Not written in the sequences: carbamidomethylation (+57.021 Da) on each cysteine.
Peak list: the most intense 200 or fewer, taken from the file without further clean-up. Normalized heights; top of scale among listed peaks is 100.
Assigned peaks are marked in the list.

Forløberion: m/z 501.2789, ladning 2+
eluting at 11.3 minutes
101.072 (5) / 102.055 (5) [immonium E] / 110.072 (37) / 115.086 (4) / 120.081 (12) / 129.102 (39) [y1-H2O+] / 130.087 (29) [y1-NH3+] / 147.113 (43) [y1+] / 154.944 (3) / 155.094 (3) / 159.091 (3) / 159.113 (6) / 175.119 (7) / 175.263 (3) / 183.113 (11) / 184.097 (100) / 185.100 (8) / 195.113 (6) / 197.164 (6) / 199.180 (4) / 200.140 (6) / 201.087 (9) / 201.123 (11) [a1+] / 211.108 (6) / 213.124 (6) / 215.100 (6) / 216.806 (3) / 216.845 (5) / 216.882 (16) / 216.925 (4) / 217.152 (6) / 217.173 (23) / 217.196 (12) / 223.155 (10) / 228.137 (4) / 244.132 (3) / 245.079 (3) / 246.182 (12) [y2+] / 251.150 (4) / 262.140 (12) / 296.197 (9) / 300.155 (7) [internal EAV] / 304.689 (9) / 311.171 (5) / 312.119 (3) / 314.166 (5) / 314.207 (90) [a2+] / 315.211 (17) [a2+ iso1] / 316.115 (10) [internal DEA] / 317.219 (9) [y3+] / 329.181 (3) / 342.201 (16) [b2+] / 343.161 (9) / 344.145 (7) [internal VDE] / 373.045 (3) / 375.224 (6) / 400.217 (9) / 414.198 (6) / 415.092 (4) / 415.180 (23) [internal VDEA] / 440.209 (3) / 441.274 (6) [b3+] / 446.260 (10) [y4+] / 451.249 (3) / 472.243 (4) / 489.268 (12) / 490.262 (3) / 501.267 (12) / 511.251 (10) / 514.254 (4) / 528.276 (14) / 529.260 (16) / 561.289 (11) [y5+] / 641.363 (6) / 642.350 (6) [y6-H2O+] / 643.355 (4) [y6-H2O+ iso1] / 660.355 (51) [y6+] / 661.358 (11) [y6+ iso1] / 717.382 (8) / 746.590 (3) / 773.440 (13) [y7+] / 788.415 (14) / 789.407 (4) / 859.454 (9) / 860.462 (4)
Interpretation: K[Succinyl]IVDEAVK (secure, 99%)
Mods: succinylation on K1; Intensity explained: 44%; Cleavages seen: 7 of 7; Species: Mus musculus; Residues whose order the peaks leave open: none

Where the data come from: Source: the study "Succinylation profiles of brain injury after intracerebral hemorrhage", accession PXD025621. The material is from Mus musculus. Sample conditions: strain: C57BL/6; material: brain tissue; treatment: sham (saline injection); time: 3 days after surgery; extract: succinyllysine-enriched peptides. The peptides come from proteins digested with trypsin. Run on Q Exactive HF, fragmented with HCD.